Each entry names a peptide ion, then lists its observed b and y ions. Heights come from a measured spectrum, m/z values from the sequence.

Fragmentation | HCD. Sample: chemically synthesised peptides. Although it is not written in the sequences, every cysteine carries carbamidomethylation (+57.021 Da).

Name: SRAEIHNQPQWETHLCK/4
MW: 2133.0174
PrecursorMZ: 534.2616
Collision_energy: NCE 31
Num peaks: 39
147.113 10 y1
244.140 2 b2
279.147 18 y4²⁺
307.143 27 y2
315.178 1 b3
329.671 26 y5²⁺
345.177 1 b9³⁺
347.685 35 b6²⁺
387.863 1 b10³⁺
394.192 2 y6²⁺
400.194 3 y9³⁺
404.707 46 b7²⁺
420.228 29 y3
444.220 42 b4
468.736 100 b8²⁺
487.232 7 y7²⁺
517.262 19 b9²⁺
526.581 7 y12³⁺
526.587 7 b13³⁺
551.261 2 y8²⁺
557.304 62 b5
564.275 8 y13³⁺
572.273 7 b14³⁺
581.292 75 b10²⁺
599.787 39 y9²⁺
609.968 3 b15³⁺
658.334 39 y5
663.311 4 b16³⁺
674.331 19 b11²⁺
694.363 23 b6
720.838 4 y11²⁺
738.853 16 b12²⁺
787.377 25 y6
789.368 9 y12²⁺
789.376 9 b13²⁺
808.406 9 b7
936.465 20 b8
973.456 22 y7
1198.567 9 y9

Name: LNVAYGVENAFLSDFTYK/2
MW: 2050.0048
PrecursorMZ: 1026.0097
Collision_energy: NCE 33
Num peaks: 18
147.113 14 y1
228.134 25 b2
310.176 21 y2
327.203 100 b3
398.240 64 b4
411.224 21 y3
558.292 37 y4
673.319 15 y5
760.351 62 y6
873.435 51 y7
1020.504 49 y8
1091.541 26 y9
1205.584 32 y10
1334.626 51 y11
1433.695 13 y12
1490.716 59 y13
1653.780 17 y14
1724.817 12 y15

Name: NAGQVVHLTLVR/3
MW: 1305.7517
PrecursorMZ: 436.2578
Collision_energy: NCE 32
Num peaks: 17
175.119 40 y1
186.087 58 b2
243.109 3 b3
274.187 7 y2
369.735 67 y6²⁺
387.271 17 y3
419.269 30 y7²⁺
468.803 11 y8²⁺
488.319 100 y4
532.832 5 y9²⁺
561.343 21 y10²⁺
566.827 2 b11²⁺
596.862 5 y11²⁺
601.403 97 y5
738.462 92 y6
837.531 34 y7
936.599 14 y8

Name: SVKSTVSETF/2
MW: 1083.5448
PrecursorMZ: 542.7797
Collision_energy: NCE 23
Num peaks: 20
166.086 85 y1
187.108 19 b2
267.134 100 y2
315.203 4 b3
345.195 1 b7²⁺
396.177 5 y3
402.235 2 b4
409.716 14 b8²⁺
460.240 52 b9²⁺
483.209 14 y4
499.264 1 y9²⁺
503.282 8 b5
582.277 4 y5
602.351 44 b6
683.325 1 y6
689.383 14 b7
770.357 7 y7
818.425 92 b8
898.452 37 y8
919.473 70 b9

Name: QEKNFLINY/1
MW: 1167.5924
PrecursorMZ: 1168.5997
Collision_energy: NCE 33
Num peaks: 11
258.108 44 b2
296.124 22 y2
386.203 28 b3
409.208 12 y3
500.246 67 b4
647.315 89 b5
669.361 7 y5
760.399 100 b6
873.483 57 b7
911.499 41 y7
987.526 24 b8

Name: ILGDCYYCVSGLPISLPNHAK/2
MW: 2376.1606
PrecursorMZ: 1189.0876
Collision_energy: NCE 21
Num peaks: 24
559.254 3 b5
566.305 52 y5
679.389 9 y6
722.318 9 b6
766.421 19 y7
885.381 13 b7
976.557 100 y9
989.979 33 y17²⁺
1045.412 9 b8
1076.004 34 y19²⁺
1089.641 4 y10
1116.035 19 b20²⁺
1132.546 7 y20²⁺
1144.480 24 b9
1146.663 21 y11
1231.512 8 b10
1233.695 43 y12
1288.534 14 b11
1332.763 9 y13
1401.618 51 b12
1492.794 13 y14
1611.755 5 b14
1655.857 9 y15
1811.871 10 b16

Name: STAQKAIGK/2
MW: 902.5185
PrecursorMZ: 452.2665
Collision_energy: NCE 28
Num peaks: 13
147.113 53 y1
189.087 50 b2
204.134 50 y2
317.218 15 y3
358.227 57 y7²⁺
388.183 6 b4
388.255 15 y4
408.751 47 y8²⁺
516.350 23 y5
587.315 23 b6
644.409 28 y6
700.399 21 b7
715.446 100 y7

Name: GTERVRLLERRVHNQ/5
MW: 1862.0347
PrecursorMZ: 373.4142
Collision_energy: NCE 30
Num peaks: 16
147.076 48 y1
159.076 25 b2
261.119 9 y2
309.191 6 b8³⁺
350.198 31 b6²⁺
404.239 40 b10³⁺
405.228 12 y6²⁺
406.741 14 b7²⁺
456.272 54 b11³⁺
463.283 17 b8²⁺
489.295 100 b12³⁺
525.982 24 y12³⁺
527.804 55 b9²⁺
534.982 50 b13³⁺
572.996 27 b14³⁺
605.854 11 b10²⁺

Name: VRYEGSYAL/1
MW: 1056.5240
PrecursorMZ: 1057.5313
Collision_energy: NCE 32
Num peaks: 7
256.177 35 b2
419.240 10 b3
548.283 100 b4
605.304 8 b5
692.336 11 b6
855.400 25 b7
926.437 30 b8

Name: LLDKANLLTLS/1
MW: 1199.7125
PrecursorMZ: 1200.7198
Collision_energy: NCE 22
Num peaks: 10
470.297 3 b4
541.334 6 b5
655.377 9 b6
731.430 1 y7
768.461 25 b7
859.525 3 y8
881.545 50 b8
974.552 3 y9
982.593 32 b9
1095.677 100 b10

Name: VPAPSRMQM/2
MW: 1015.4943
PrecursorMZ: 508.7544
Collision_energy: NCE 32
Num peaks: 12
150.058 4 y1
197.128 16 b2
268.166 6 b3
278.117 1 y2
375.175 35 y6²⁺
410.694 2 y7²⁺
459.220 26 y8²⁺
652.291 5 y5
749.343 100 y6
820.380 41 y7
867.451 2 b8
917.433 18 y8

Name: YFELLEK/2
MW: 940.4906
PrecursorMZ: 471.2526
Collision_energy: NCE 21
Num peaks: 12
147.113 5 y1
276.155 6 y2
311.139 35 b2
389.239 6 y3
389.721 2 y6²⁺
440.182 7 b3
502.324 13 y4
553.266 3 b4
631.366 100 y5
666.350 1 b5
778.435 44 y6
795.392 1 b6

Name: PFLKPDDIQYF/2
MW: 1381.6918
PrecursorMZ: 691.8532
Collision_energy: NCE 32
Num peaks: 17
166.086 53 y1
245.128 86 b2
329.150 92 y2
358.213 55 b3
407.211 35 b7²⁺
463.753 21 b8²⁺
486.307 32 b4
527.782 28 b9²⁺
698.387 15 b6
813.414 46 b7
897.399 7 y7
926.498 78 b8
1025.494 11 y8
1054.557 100 b9
1138.578 6 y9
1217.620 6 b10
1285.646 5 y10